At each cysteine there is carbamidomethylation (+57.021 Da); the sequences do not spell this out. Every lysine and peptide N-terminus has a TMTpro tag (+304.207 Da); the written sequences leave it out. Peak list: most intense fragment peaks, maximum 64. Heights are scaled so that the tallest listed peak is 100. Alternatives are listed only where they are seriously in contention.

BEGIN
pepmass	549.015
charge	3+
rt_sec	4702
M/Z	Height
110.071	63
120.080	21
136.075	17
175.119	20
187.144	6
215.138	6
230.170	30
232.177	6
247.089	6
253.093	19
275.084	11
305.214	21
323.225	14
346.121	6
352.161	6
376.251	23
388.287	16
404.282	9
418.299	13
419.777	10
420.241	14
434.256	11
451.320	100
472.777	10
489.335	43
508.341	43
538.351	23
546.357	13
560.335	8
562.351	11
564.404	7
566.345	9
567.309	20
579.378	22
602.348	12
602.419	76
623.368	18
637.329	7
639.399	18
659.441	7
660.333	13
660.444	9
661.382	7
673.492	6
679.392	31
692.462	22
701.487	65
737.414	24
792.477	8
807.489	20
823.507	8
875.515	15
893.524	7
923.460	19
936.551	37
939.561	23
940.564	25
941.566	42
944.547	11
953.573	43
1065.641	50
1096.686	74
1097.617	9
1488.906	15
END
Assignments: 451.320 y1, 579.378 y2, 692.462 y3, 807.489 y4, 944.547 y5, 472.777 y5++, 376.251 b1, 489.335 b2, 602.419 b3, 701.487 b4, 419.777 b5++, 953.573 b6, 562.351 y2-NH3, 673.492 a4, 352.161 internal-VHD, 110.071 imm(H), 305.214 tag ion
Plausible peptides:
1. ALLVHDLQK [99%]
Modifications: only the fixed ones; Chemical formula: C63[13C]14H131N15[15N]4O19; Share of listed intensity explained: 40%; Bonds covered: 8 of 8; Source protein: Golgi-specific brefeldin A-resistance guanine nucleotide exchange factor 1 (Gbf1, Q6DFZ1); Location: 1573-1581; Organism: Mus musculus; Neutral mass: 1644.023 Da

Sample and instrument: The sample derives from Mus musculus. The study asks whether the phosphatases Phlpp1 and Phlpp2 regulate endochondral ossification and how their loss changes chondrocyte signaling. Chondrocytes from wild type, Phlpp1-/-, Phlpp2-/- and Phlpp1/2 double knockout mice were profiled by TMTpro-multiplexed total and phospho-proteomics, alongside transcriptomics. Recorded for this sample: material: chondrocytes; extract: total protein (unenriched); fraction: 04. Protease: trypsin. Tandem mass spectra were obtained on Orbitrap Fusion Lumos.